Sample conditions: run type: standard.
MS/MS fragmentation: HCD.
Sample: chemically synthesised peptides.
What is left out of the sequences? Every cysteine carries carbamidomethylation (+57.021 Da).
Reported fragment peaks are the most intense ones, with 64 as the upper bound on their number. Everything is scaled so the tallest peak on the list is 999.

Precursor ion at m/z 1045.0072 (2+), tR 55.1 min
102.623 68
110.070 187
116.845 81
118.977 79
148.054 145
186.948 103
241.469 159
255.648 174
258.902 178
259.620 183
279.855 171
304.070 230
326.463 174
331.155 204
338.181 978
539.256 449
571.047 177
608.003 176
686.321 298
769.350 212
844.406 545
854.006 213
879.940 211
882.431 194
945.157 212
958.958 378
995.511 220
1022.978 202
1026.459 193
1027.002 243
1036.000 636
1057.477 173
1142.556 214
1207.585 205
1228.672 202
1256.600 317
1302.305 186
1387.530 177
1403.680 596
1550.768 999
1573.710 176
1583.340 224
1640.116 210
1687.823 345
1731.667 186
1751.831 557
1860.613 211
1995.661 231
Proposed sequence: ATGTAHFFNFLLNTTDYR
Probability correct: 99%
PTMs: none; Chemical formula: C96H137N25O28; Mass error: -3.2 ppm; Share of listed intensity explained: 56%; Backbone bonds with an ion: 9 of 17; Neutral mass: 2088.000 Da
Identified fragments: 110.07: imm(H), 331.16: b4, 338.18: y2, 539.26: b6, 686.32: b7, 769.35: y6, 844.41: y13 2+, 879.94: y14 2+, 882.43: y7, 958.96: y16 2+, 995.51: y8, 1036.00: parent-H2O 2+, 1207.59: b11, 1403.68: y11, 1550.77: y12, 1687.82: y13, 1751.83: b16